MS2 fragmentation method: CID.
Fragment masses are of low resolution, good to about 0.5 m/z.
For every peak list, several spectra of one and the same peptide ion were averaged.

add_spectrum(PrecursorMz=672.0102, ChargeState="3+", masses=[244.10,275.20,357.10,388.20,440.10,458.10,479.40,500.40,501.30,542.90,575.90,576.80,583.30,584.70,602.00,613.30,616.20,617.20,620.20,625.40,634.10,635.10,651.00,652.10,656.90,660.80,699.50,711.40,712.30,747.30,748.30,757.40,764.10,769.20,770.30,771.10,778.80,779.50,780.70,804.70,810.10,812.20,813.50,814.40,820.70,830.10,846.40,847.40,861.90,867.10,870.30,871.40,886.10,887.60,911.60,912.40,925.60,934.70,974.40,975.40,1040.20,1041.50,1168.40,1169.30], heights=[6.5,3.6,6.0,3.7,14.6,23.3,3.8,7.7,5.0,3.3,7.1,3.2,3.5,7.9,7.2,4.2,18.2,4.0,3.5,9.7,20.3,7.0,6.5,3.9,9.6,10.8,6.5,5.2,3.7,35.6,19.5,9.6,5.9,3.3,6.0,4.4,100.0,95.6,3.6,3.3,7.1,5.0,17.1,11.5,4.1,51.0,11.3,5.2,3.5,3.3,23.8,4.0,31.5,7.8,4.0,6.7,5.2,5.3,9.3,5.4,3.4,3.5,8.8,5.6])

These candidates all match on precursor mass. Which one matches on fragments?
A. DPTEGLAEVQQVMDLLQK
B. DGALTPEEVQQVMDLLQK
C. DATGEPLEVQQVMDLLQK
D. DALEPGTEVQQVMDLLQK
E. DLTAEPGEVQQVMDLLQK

Chosen: B (DGALTPEEVQQVMDLLQK). Matched fragment ions of the b and y series: 13 for A, 16 for B, 12 for C, 12 for D and 11 for E.

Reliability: confident
Peak assignments:
244.10,b3+
275.20,y2+
357.10,b4+
388.20,y3+
440.10,b5-H2O+
458.10,b5+
584.70,b11++
616.20,y5+
617.20,y5+ isotope
625.40,b12-H2O++
634.10,b12++
656.90,y11-H2O++
747.30,y6+
748.30,y6+ isotope
757.40,b14++
778.80,y13++
846.40,y7+
847.40,y7+ isotope
870.30,b16++
886.10,y15++
974.40,y8+
975.40,y8+ isotope
1168.40,b11+
1169.30,b11+ isotope